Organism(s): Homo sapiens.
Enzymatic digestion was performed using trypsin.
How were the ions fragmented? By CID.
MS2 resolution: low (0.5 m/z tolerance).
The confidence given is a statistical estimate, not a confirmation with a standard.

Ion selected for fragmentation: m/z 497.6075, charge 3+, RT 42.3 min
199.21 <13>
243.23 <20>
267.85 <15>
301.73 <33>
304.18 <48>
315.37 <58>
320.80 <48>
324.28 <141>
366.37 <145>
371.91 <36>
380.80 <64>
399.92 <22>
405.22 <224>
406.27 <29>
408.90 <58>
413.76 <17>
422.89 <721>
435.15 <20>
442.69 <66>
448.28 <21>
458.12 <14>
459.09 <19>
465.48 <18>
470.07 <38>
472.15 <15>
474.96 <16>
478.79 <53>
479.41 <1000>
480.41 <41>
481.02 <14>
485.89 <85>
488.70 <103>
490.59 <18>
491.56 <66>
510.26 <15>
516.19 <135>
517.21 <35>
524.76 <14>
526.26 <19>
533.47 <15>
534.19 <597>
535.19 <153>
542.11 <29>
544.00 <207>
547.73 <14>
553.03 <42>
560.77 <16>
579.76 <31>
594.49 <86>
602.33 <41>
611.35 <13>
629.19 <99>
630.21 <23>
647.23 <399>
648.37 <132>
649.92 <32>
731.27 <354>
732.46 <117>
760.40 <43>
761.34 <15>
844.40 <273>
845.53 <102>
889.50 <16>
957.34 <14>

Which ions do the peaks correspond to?
y_2 +ER 304.18
y_3 +T 405.22
y_4 +E 534.19
y_5 +L 647.23
y_5²⁺ 324.28
y_6 +L 760.40
y_6²⁺ 380.80
b_3 +(tmt)-VIC(cam) 602.33
b_4 +E 731.27
b_4²⁺ 366.37
b_5 +L 844.40
b_5²⁺ 422.89
b_6²⁺ +L 479.41
b_7²⁺ +E 544.00
b_8²⁺ +T 594.49
y_5-H2O 629.19
b_9-H2O²⁺ 649.92
y_4-H2O or y_8-H2O²⁺ 516.19
y_3 M+1 406.27
y_4 M+1 535.19
y_5-H2O M+1 630.21
y_5 M+1 648.37
b_4 M+1 732.46
y_6 M+1 761.34
b_5 M+1 845.53

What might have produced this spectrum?
(tmt)-VIC(cam)ELLETER (firm, 99%)

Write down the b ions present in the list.
b3, b4, b5, b6, b7 and b8.

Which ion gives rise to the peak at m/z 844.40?
m/z 844.40 is labelled b_5, which refers to the first 5 residues (VICEL), charge 1+.

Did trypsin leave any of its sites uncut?
No missed sites.

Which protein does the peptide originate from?
Rho guanine nucleotide exchange factor TIAM1 (TIAM1, Q13009), residues 1044 to 1053.